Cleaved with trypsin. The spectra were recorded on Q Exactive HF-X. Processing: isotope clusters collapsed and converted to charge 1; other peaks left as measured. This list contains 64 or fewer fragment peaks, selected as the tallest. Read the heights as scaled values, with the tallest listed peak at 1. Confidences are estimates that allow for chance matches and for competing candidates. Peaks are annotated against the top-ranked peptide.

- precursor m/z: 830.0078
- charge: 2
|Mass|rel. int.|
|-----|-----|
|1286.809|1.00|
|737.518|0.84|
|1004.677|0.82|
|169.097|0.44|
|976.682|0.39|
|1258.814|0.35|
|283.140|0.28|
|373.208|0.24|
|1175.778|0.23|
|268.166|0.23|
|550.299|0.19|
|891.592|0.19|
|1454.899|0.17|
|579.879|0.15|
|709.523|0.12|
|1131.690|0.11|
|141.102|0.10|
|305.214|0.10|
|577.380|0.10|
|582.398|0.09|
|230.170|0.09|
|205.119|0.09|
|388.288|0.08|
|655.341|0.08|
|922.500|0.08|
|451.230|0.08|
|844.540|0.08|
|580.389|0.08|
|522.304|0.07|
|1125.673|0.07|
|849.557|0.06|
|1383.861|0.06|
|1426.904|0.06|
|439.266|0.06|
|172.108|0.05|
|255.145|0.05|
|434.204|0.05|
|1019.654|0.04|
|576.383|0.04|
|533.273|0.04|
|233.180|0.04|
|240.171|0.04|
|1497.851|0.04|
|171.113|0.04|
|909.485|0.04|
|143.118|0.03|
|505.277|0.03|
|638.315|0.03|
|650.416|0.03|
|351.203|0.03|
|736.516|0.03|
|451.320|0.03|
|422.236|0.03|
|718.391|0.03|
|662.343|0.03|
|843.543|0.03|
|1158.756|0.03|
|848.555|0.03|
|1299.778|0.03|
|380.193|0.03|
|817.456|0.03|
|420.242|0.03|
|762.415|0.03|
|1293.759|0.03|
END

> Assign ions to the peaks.
205.12 (y2 +VS); 373.21 (y4 +PA); 655.34 (y7 +PGQ); 922.50 (y10 +PGL); 737.52 (b1 +(+304.21)-K(+304.21)); 891.59 (b3 +PG); 1004.68 (b4 +L); 1158.76 (b6 +PG); 579.88 (b6²⁺); 1286.81 (b7 +Q); 1383.86 (b8 +P); 1454.90 (b9 +A); 638.32 (y7-NH3); 709.52 (a1); 976.68 (a4); 1258.81 (a7); 1426.90 (a9); 141.10 (int PA-CO); 143.12 (int GL-CO); 169.10 (int PA); 171.11 (int GL); 268.17 (int PGL); 283.14 (int PGQ); 380.19 (int PGQP); 451.23 (int PGQPA); 550.30 (int PGLPGQ); 305.21 (whole tag)

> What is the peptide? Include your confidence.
{"(+304.21)-K(+304.21)PGLPGQPAVS": "99%"}

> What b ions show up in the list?
b1, b3, b4, b6, b7, b8 and b9.